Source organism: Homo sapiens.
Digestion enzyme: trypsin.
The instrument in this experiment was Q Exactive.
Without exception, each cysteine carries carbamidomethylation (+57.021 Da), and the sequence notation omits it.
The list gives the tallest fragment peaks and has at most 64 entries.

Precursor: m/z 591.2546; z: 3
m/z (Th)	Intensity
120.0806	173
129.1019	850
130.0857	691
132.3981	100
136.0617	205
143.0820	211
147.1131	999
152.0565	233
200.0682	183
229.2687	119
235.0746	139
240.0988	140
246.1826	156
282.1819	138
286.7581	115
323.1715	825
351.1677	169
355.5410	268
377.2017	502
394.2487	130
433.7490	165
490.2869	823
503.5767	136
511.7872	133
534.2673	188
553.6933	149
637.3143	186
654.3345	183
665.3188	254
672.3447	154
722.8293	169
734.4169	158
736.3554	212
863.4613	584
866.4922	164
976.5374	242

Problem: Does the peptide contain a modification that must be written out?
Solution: Yes. Modification list: oxidation on M1 and phosphorylation on S3.

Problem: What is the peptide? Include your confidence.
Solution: M[Oxidation]SS[Phospho]PCHIEMILTEK
Certainty: highly likely
Could also be: M[Oxidation]S[Phospho]SPCHIEMILTEK (less likely)

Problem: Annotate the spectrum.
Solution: y1 (147.1131) | y3 (377.2017) | y4 (490.2869) | y6 (734.4169) | y7 (863.4613) | y8 (976.5374) | y10^2 (637.3143) | b2 (235.0746) | y1-H2O (129.1019) | y1-NH3 (130.0857)

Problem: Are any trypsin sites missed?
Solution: Missed sites: 0.

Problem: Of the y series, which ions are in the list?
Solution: y1, y3, y4, y6, y7, y8 and y10.

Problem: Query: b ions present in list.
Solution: b2.